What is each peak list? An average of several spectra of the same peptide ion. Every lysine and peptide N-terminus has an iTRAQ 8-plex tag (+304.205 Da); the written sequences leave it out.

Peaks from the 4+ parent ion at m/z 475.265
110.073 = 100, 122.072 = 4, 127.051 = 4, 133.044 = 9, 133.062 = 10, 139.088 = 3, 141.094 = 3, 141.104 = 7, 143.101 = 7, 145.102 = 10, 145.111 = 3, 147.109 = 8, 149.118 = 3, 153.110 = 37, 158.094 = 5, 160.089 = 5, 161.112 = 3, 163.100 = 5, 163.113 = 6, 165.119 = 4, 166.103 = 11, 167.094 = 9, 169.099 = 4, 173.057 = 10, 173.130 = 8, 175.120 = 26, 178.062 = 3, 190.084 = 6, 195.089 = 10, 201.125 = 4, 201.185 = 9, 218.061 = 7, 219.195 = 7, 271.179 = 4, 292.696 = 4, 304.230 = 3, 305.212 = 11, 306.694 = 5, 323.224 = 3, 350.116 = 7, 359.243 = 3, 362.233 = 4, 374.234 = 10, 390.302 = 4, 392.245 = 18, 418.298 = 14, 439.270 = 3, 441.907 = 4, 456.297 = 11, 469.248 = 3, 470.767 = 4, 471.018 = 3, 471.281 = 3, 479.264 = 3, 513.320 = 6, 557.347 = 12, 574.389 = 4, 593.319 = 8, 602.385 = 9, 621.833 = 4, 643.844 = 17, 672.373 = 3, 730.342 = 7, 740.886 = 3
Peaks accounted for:
y1 175.120
y3 359.243
y4 456.297
y5 557.347
y6 672.373
y8++ 479.264
y10++ 593.319
y11++ 643.844
y13++ 740.886
b1 418.298
b3++ 306.694
y1-NH3 158.094
y2-NH3 271.179
y4-NH3 439.270
a1 390.302
precursor-H2O++++ 470.767
precursor-NH3++++ 471.018
PA-CO internal 141.104
GH-CO internal 167.094
PA internal 169.099
TV-CO internal 173.130
GH internal 195.089
TV internal 201.125
Imm-H 110.073
whole tag 305.212
Assignment: IGHTVEREDTPAIR [very high]
Calculated mass: 1897.0324 Da
Cleavages seen: 9 of 13
Source protein: Large ribosomal subunit protein uL30 (rpmD, P0AG51)
Protein positions: 32-45
Protein's organism: Escherichia coli

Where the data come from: Organism(s): Escherichia coli. Tandem mass spectra were obtained by HCD.